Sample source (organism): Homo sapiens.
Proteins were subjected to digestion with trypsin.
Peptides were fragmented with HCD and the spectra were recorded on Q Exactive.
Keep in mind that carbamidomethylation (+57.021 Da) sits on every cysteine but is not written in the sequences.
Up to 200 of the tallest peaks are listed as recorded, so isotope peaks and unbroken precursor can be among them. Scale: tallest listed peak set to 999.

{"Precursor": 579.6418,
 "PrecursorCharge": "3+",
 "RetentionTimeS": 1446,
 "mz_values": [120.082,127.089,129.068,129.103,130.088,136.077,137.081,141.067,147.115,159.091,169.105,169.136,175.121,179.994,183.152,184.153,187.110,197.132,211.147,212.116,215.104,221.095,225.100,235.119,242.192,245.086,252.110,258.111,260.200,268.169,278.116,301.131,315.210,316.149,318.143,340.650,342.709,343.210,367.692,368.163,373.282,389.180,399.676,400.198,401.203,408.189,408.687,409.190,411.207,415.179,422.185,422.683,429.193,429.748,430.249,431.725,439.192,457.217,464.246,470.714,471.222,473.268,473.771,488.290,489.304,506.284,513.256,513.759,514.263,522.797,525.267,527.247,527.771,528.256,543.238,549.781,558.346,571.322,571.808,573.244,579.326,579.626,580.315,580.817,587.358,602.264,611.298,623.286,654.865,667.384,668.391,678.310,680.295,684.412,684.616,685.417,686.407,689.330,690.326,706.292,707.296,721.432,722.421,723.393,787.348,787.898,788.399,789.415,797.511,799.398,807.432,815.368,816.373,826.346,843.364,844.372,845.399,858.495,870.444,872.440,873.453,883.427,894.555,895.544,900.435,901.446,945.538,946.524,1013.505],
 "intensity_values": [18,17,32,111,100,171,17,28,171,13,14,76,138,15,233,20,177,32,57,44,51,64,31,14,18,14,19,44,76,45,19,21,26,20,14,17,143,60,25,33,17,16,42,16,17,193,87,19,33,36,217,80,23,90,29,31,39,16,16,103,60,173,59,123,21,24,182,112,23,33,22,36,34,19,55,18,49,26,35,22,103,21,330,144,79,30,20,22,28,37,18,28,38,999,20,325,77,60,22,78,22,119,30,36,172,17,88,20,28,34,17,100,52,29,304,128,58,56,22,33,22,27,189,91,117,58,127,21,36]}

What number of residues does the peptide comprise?
It contains 15 residues.

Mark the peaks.
684.412 (y6), 685.417 (y6 M+1), 843.364 (b7), 422.185 (b7++), 894.555 (y8), 136.077 (immonium Y), 342.709 (y6++), 175.121 (y1), 844.372 (b7 M+1), 488.290 (y4), 470.714 (b8++), 815.368 (a7), 422.683 (b7++ M+1), 587.358 (y5), 221.095 (b2), 343.210 (y6++ M+1), 543.238 (b5), 816.373 (a7 M+1), 268.169 (int. PVA), 667.384 (y6-NH3), 723.393 (y12++), 415.179 (int. HNY), 654.865 (y11++), 429.193 (b4), 668.391 (y6-NH3 M+1), 137.081 (immonium Y M+1)

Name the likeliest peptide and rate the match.
YGAHNYHPLPVALER (confidence 99%)